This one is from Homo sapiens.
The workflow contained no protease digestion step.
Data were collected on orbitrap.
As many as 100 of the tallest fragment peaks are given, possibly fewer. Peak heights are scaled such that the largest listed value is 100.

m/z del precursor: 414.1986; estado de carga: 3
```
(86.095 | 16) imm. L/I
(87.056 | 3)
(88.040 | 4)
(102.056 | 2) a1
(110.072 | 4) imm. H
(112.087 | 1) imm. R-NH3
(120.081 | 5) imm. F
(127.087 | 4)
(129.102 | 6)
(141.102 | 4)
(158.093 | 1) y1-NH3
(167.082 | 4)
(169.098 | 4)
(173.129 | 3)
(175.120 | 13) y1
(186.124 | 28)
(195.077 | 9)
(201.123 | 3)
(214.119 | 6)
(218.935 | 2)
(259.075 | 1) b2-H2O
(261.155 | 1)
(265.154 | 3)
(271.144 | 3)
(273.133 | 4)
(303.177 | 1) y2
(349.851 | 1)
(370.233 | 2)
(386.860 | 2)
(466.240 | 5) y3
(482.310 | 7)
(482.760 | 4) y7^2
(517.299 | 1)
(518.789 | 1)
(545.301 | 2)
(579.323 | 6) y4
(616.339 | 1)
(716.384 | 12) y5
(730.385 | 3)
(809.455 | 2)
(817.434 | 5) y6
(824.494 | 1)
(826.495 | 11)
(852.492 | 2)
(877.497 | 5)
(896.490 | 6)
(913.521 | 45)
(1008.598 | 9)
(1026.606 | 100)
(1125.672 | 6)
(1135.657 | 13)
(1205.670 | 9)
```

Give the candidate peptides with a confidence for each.
EM(+15.99)FTHLYQR
Confidence in the match: 0.99

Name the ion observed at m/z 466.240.
Ion: y3. m/z: 466.240. Corresponds to the last 3 residues (YQR), charge 1+.

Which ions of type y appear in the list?
y1, y2, y3, y4, y5, y6 and y7.

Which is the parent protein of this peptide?
Ribosomal protein S6 kinase alpha-4 (RPS6KA4, O75676), residues 122 to 130.

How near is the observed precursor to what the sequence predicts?
Error in ppm: +2.7 (calculated m/z 414.1975).